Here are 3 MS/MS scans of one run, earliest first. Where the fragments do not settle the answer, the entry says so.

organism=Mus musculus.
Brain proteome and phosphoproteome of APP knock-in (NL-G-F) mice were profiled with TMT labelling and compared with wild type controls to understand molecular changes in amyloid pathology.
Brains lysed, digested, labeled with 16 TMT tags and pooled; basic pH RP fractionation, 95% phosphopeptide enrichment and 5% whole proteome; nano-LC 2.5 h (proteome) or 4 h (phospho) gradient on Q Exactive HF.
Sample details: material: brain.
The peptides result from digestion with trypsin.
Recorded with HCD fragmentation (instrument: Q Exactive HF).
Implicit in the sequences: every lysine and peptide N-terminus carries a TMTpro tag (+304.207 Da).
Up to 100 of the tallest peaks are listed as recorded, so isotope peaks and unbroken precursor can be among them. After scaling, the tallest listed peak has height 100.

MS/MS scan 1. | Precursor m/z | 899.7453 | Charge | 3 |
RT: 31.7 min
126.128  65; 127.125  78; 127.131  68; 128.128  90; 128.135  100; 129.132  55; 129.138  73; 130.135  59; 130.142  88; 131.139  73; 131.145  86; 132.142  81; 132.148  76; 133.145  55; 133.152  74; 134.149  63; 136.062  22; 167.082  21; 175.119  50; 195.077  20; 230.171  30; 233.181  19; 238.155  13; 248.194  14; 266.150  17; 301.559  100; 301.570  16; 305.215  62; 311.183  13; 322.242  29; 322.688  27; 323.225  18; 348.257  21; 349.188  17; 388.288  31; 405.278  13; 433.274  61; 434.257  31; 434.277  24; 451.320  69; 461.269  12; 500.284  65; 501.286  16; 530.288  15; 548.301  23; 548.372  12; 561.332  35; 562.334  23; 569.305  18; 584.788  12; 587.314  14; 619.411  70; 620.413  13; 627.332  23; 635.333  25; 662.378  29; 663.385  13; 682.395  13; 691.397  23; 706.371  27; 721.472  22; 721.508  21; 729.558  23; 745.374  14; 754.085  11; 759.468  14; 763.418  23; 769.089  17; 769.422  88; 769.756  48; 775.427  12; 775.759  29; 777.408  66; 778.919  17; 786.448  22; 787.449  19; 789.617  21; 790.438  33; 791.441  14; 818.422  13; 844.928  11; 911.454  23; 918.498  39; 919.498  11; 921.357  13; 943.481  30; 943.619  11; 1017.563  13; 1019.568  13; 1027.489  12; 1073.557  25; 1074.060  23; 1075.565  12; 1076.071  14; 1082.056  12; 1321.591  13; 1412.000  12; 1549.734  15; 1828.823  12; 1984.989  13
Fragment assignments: y1 175.119, y4 500.284, y5 587.314, b1 433.274, b2 561.332, b3 662.378, b4 790.438, b5 918.498, b6 1017.563, y5-H2O 569.305, a1 405.278, whole tag 305.215, reporter ion 126.128, reporter ion 127.125, reporter ion 127.131, reporter ion 128.128, reporter ion 128.135, reporter ion 129.132, reporter ion 129.138, reporter ion 130.135, reporter ion 130.142, reporter ion 131.139, reporter ion 131.145, reporter ion 132.142, reporter ion 132.148, reporter ion 133.145, reporter ion 133.152, reporter ion 134.149, b1 M+1 434.277, y4 M+1 501.286, b2 M+1 562.334, b3 M+1 663.385, b4 M+1 791.441, b5 M+1 919.498
Candidate: QQTQQVQS(ph)PVDS(ph)ATM(ox)SPVER picked at isotope +1 0.25 / QQTQQVQS(ph)PVDSATM(ox)S(ph)PVER picked at isotope +1 0.10 / QQTQQVQSPVDS(ph)ATM(ox)S(ph)PVER picked at isotope +1 0.10 / QQTQQVQSPVDS(ph)AT(ph)M(ox)SPVER picked at isotope +1 0.10 / none of these 0.45
Precursor neutral mass: 2696.214 Da (M+1 peak)

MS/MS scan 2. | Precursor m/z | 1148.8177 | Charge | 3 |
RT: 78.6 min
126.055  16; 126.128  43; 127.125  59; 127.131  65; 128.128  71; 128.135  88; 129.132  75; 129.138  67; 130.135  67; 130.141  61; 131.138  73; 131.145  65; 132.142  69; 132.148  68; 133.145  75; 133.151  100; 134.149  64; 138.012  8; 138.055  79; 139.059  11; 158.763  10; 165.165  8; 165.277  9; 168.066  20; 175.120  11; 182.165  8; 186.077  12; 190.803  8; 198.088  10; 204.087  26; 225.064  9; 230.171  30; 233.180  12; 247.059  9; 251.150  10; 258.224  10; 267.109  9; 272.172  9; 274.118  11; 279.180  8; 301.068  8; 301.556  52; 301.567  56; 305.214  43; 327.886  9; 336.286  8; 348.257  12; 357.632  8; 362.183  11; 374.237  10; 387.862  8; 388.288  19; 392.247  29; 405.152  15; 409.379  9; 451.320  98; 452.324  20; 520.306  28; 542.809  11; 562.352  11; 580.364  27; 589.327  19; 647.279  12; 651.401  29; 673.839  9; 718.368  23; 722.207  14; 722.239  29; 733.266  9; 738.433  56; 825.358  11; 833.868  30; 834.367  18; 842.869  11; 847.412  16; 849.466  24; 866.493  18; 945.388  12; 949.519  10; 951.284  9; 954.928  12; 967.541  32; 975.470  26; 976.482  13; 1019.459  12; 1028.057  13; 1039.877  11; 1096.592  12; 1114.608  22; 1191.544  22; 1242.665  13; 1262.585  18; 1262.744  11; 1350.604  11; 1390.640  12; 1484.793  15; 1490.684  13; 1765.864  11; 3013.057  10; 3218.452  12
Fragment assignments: y1 451.320, y2 580.364, y3 651.401, y4 738.433, y5 866.493, y6 967.541, y7 1114.608, y8 1242.665, y10 1484.793, b1 392.247, b2 520.306, b5 945.388, y2-H2O 562.352, y5-NH3 849.466, y7-H2O 1096.592, b3-H3PO4 589.327, b4-H3PO4 718.368, b5-H3PO4 847.412, b6-H3PO4 975.470, b8-H3PO4 1191.544, b9-H3PO4 1262.585, whole tag 305.214, reporter ion 126.128, reporter ion 127.125, reporter ion 127.131, reporter ion 128.128, reporter ion 128.135, reporter ion 129.132, reporter ion 129.138, reporter ion 130.135, reporter ion 130.141, reporter ion 131.138, reporter ion 131.145, reporter ion 132.142, reporter ion 132.148, reporter ion 133.145, reporter ion 133.151, reporter ion 134.149, y1 M+1 452.324, b6-H3PO4 M+1 976.482
Candidate: SQS(ph)EEQSEAS(ph)S(ph)EHLEQFTQSAEK 0.95
Modifications: phosphorylation on S3, phosphorylation on S10 and phosphorylation on S11; Mass error: -0.8 ppm; Backbone bonds with an ion: 12 of 22; From protein: Soluble lamin-associated protein of 75 kDa (Fam169a, Q5XG69); Precursor neutral mass: 3443.431 Da; Residues the ladder does not order: S3-E5, Q6-H13, L14-E15

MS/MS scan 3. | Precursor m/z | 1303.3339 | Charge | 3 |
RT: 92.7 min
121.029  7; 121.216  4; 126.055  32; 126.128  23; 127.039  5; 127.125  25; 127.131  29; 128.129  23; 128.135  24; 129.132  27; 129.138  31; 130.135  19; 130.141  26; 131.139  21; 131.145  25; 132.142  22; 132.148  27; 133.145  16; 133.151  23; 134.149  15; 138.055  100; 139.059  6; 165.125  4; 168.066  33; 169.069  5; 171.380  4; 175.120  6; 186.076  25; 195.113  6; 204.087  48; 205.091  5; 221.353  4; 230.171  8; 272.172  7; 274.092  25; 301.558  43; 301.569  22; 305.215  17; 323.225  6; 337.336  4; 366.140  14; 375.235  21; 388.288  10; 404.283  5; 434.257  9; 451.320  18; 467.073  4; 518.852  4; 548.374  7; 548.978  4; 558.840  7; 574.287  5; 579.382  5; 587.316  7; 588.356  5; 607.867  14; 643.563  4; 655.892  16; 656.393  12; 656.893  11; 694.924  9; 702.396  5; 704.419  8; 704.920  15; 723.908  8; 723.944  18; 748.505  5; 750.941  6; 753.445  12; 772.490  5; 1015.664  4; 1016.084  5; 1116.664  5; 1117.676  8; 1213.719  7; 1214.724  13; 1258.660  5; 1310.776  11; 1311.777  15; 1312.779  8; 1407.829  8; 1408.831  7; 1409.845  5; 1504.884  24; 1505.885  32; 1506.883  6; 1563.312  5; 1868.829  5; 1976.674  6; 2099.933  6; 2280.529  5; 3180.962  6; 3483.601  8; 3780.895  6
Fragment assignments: y1 175.120, y3 375.235, y5 587.316, y7 1116.664, y7++ 558.840, y8 1213.719, y9 1310.776, y9++ 655.892, y10 1407.829, y10++ 704.419, y11 1504.884, b7++ 702.396, whole tag 305.215, reporter ion 126.128, reporter ion 127.125, reporter ion 127.131, reporter ion 128.129, reporter ion 128.135, reporter ion 129.132, reporter ion 129.138, reporter ion 130.135, reporter ion 130.141, reporter ion 131.139, reporter ion 131.145, reporter ion 132.142, reporter ion 132.148, reporter ion 133.145, reporter ion 133.151, reporter ion 134.149, y9++ M+1 656.393, y9++ M+2 656.893, y10++ M+1 704.920, y7 M+1 1117.676, y8 M+1 1214.724, y9 M+1 1311.777, y9 M+2 1312.779, y10 M+1 1408.831, y10 M+2 1409.845, y11 M+1 1505.885, y11 M+2 1506.883
Candidate: S(ph)KGSLEITES(ph)QSADAEPPPPPKPDLSR picked at isotope +2 0.15 / S(ph)KGSLEITESQS(ph)ADAEPPPPPKPDLSR picked at isotope +2 0.15 / SKGS(ph)LEITES(ph)QSADAEPPPPPKPDLSR picked at isotope +2 0.15 / SKGS(ph)LEITESQS(ph)ADAEPPPPPKPDLSR picked at isotope +2 0.15 / none of these 0.40
Precursor neutral mass: 3906.980 Da (M+2 peak)